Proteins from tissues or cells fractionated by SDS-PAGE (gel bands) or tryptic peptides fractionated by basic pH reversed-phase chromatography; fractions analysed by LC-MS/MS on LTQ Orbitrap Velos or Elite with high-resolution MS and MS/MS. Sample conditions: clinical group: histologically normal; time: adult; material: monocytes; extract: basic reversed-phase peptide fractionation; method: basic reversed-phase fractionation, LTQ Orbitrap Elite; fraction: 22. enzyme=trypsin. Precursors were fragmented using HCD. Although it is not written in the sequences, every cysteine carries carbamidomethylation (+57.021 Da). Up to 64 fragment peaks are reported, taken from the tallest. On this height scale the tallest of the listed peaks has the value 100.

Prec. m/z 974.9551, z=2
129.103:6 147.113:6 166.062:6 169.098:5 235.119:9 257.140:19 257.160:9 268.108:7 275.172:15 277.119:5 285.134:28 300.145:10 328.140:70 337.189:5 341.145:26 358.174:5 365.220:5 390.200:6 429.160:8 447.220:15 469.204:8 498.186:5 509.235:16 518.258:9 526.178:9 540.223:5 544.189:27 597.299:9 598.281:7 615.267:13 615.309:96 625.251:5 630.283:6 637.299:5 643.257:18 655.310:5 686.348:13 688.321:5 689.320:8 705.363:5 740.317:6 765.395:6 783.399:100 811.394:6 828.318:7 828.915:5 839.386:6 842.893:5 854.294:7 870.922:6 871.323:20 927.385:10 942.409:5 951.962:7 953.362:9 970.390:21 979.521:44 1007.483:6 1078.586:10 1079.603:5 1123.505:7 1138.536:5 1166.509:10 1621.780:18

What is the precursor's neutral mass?
1947.896 Da, obtained as 2 × (m/z − 1.00728).

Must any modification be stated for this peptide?
Yes, report carbamylation on the N-terminus.

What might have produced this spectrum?
[+43.0058]-FHPDTDDVPVPAPAGDQK (0.99)

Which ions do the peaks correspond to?
ion	m/z
y1	147.113
y2	275.172
y3	390.200
y4	447.220
y5	518.258
y6	615.309
y7	686.348
y8	783.399
y10	979.521
y11	1078.586
y16	1621.780
y16++	811.394
b2	328.140
b4	540.223
b7	871.323
b8	970.390
b10	1166.509
y1-H2O	129.103
y2-H2O	257.160
y6-H2O	597.299
y6-NH3	598.281
y8-H2O	765.395
y17-H2O++	870.922
a2	300.145
internal PA	169.098
internal HP	235.119
internal PAPA	337.189
internal PAGD	341.145
internal PVPA	365.220
internal PDTD	429.160
internal PAGDQ	469.204
internal PAPAGD	509.235
internal PDTDD	544.189
internal PDTDDV	643.257

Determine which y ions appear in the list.
y1, y2, y3, y4, y5, y6, y7, y8, y10, y11 and y16.

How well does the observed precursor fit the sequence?
Calculation gives m/z 974.9554, hence an error of -0.3 ppm.

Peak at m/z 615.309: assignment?
m/z 615.309 is identified as y6, representing the last 6 residues (PAGDQK), charge 1+.